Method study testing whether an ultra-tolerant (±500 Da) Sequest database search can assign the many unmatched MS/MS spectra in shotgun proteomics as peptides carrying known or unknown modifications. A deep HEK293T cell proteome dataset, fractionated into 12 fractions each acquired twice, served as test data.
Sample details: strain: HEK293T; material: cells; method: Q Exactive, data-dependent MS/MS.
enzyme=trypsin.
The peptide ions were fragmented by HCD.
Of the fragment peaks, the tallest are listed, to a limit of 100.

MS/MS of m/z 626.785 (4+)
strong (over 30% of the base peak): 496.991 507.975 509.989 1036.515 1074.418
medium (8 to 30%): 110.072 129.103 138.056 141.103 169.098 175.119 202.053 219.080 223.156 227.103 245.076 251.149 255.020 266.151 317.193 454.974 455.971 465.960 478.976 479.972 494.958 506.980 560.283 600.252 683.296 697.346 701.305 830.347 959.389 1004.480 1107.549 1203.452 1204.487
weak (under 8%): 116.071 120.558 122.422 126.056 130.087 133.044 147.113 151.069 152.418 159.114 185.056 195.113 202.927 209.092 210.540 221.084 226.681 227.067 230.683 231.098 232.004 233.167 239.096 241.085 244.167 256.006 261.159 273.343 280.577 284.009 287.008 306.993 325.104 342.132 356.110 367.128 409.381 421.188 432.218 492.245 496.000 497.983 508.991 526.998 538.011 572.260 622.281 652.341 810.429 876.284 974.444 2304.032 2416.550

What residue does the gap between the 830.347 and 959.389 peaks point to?
Gap: 129.042 | Match: glutamate (E) | Residue mass: 129.043

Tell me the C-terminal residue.
R = arginine.

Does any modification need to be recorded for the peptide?
Yes. The peptide carries the following: carbamidomethylation on C4.

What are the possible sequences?
PRDC[+57.0215]ATEEDEPPAPELHQDAAR 99%

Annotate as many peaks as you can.
y1 175.119 | y3 317.193 | y4 432.218 | y5 560.283 | y6 697.346 | y7 810.429 | y9 1036.515 | y10 1107.549 | b5 600.252 | b6 701.305 | b7 830.347 | b8 959.389 | b9 1074.418 | b10 1203.452 | b6-H2O 683.296 | a5 572.260 | p-H2O 4+ 622.281 | int PPA 266.151 | int DEP 342.132 | int PPAPE 492.245 | imm(H) 110.072 | imm(C(cam)) 133.044

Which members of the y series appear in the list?
y1, y3, y4, y5, y6, y7, y9 and y10.

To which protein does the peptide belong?
TBC1 domain family member 9B (TBC1D9B, Q66K14), residues 1076 to 1097.

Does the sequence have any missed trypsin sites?
1, namely after R2.

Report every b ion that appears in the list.
b5, b6, b7, b8, b9 and b10.